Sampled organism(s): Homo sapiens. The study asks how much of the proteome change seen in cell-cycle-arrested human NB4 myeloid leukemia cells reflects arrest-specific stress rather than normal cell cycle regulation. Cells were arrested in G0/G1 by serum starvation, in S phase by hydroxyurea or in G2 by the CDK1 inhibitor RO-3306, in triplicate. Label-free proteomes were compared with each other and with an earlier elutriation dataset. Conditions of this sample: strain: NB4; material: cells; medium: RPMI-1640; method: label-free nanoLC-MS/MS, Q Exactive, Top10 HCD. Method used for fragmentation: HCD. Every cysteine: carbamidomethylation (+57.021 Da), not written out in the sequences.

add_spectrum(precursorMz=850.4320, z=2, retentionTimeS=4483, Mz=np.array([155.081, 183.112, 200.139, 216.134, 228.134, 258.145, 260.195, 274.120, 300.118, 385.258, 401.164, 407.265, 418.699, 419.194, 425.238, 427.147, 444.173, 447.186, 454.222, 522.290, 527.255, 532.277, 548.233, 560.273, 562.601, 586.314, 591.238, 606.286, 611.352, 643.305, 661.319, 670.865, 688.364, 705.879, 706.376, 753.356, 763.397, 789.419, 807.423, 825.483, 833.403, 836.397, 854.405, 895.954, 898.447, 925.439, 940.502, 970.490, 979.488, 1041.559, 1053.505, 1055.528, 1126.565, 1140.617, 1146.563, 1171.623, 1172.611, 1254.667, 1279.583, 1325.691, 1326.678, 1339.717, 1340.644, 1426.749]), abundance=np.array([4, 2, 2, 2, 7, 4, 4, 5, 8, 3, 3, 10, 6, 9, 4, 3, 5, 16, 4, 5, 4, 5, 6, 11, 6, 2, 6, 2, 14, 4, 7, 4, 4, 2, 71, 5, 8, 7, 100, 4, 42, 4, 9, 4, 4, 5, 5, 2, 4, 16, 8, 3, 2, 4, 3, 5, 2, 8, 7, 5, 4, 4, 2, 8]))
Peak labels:
274.12,b(2)
385.26,y(3)
611.35,y(5)
825.48,y(7)
940.50,y(8)
1041.56,y(9)
1140.62,y(10)
1254.67,y(11)
1325.69,y(12)
1426.75,y(13)
Putative peptide: ICTANVTDTIPEPLR (90%)
Formula: C72H122N20O25S; Precursor error: -6.8 ppm; Matched intensity: 13%; Backbone bonds with an ion: 9 of 14; Taxon: Homo sapiens; Neutral mass: 1698.849 Da; Order not fixed by the main ion series: I1-C2, T9-I10, P11-E12, P13-R15